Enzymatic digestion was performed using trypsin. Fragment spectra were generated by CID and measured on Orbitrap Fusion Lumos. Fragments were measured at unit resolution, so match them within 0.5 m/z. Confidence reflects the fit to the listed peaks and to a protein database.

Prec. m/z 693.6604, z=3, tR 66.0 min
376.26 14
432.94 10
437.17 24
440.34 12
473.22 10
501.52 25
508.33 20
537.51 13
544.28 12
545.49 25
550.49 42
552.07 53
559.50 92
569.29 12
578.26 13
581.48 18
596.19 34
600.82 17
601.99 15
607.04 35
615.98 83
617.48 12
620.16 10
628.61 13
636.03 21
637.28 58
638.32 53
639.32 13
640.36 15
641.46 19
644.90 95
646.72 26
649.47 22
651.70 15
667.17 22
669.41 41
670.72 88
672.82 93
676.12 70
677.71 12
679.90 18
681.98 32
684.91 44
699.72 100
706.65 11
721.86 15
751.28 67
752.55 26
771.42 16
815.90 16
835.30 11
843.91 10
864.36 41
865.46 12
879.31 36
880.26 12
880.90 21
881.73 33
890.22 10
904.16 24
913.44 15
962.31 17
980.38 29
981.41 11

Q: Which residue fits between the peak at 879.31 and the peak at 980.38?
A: The difference is 101.07, which corresponds to threonine (T), residue mass 101.05.

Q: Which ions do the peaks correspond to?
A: 440.34 -> y3 or b5++, 550.49 -> y8++, 559.50 -> b7++, 569.29 -> y4, 600.82 -> y9++, 615.98 -> b8++, 637.28 -> b3, 672.82 -> b9++ or y11-H3PO4++, 721.86 -> y11++, 751.28 -> y6-H3PO4, 771.42 -> b11-H3PO4++, 843.91 -> y13++, 879.31 -> b5, 880.26 -> b5 isotope, 904.16 -> b13-H3PO4++, 962.31 -> y7 or b6-H2O, 980.38 -> b6, 981.41 -> b6 isotope

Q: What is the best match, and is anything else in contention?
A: (+229.16)-YEDLETHLLS(+79.97)EQHR
Confidence: high

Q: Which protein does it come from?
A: Protein DBF4 homolog A (DBF4, Q9UBU7), residues 303 to 316.

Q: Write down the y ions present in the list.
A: y4, y8, y9, y11 and y13.

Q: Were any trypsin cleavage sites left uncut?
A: None were missed.

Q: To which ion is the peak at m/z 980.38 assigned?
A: The ion observed at m/z 980.38 is b6. It represents the first 6 residues (YEDLET), charge 1+.